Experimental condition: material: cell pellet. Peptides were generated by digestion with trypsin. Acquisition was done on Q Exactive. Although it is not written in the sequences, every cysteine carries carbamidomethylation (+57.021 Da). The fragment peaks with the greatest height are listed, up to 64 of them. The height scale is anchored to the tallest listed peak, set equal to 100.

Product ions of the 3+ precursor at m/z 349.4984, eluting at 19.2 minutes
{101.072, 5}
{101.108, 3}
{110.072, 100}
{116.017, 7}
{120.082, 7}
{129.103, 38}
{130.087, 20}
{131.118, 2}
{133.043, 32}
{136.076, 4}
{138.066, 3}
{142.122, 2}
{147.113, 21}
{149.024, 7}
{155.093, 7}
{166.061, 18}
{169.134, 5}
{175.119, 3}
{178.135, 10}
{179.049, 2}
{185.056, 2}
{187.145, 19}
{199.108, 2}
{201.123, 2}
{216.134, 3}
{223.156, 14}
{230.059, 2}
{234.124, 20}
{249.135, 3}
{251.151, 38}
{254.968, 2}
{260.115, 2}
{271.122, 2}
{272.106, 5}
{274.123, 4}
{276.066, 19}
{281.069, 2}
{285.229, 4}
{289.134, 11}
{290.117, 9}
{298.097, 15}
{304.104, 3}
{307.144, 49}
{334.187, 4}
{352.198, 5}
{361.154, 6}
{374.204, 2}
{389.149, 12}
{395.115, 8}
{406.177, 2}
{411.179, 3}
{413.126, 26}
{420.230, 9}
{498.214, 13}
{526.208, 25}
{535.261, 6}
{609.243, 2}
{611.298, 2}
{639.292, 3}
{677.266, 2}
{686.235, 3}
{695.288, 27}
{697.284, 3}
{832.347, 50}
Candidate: TLHCDICK, very strong, 99%
Modified residues: only the fixed ones | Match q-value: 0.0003 | Order taken from the database: T1-L2
What each peak is: 147.113 y1 | 307.144 y2 | 420.230 y3 | 535.261 y4 | 695.288 y5 | 832.347 y6 | 352.198 b3 | 129.103 y1-H2O | 130.087 y1-NH3 | 289.134 y2-H2O | 290.117 y2-NH3 | 334.187 b3-H2O | 609.243 b5-H2O | 187.145 a2 | 223.156 int. LH-CO | 251.151 int. LH | 274.123 int. IC | 276.066 int. CD | 298.097 int. HC | 389.149 int. CDI | 411.179 int. LHC | 413.126 int. HCD | 526.208 int. LHCD | 101.108 Imm-K | 110.072 Imm-H | 133.043 Imm-C(cam)